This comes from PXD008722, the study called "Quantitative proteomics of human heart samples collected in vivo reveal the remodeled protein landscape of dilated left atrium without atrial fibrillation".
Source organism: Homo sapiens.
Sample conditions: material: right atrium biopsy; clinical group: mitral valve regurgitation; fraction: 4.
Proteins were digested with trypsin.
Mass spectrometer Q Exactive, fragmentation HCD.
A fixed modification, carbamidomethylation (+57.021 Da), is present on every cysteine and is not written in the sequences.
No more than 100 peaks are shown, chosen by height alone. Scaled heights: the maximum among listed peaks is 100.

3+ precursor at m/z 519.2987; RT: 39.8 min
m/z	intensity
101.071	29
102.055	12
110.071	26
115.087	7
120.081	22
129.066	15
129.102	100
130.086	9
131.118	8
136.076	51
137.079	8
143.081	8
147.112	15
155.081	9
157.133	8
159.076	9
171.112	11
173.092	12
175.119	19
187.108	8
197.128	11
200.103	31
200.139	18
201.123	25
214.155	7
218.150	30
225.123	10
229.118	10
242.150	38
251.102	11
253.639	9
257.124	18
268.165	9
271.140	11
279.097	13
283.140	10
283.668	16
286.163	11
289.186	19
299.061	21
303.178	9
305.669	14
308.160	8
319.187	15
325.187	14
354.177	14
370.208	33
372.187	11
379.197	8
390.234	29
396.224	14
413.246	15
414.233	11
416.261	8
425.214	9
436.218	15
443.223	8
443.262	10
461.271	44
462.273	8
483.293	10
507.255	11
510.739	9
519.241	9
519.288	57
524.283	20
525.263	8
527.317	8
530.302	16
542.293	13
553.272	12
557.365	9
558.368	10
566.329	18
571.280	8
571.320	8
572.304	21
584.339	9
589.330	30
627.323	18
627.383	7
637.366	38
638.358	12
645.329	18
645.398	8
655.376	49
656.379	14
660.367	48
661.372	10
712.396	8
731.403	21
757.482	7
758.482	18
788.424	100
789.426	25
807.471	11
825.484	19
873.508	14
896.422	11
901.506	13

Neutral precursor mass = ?
(m/z − 1.00728) × 3 = 1554.874 Da.

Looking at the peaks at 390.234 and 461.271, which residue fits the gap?
A gap of 71.037 fits alanine (A), residue mass 71.037.

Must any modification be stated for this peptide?
No modification to report.

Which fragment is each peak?
218.150 y2 +KA, 289.186 y3 +A, 390.234 y4 +T, 461.271 y5 +A, 589.330 y6 +Q, 660.367 y7 +A, 731.403 y8 +A, 788.424 y9 +G, 901.506 y10 +L, 242.150 b2 +IQ, 370.208 b3 +Q, 483.293 b4 +L, 584.339 b5 +T, 655.376 b6 +A, 825.484 b8 +LG, 200.139 y2-H2O, 201.123 y2-NH3, 187.108 y4-NH3++, 443.262 y5-H2O, 571.320 y6-H2O, 572.304 y6-NH3, 286.163 y6-H2O++, 225.123 b2-NH3, 566.329 b5-H2O, 637.366 b6-H2O, 807.471 b8-H2O, 214.155 a2, 627.383 a6, 200.103 internal-GAA, 271.140 internal-AAQ, 372.187 internal-AQAT, 414.233 internal-QLTA, 101.071 imm Q, 462.273 y5 M+1, 656.379 b6 M+1, 661.372 y7 M+1, 789.426 y9 M+1

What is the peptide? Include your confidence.
IQQLTALGAAQATAKA
Reliability: secure

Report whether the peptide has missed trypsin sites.
1 missed, following K15.

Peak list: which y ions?
y2, y3, y4, y5, y6, y7, y8, y9 and y10.

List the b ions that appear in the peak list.
b2, b3, b4, b5, b6 and b8.

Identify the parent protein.
Prefoldin subunit 5 (PFDN5, Q99471), residues 139 to 154.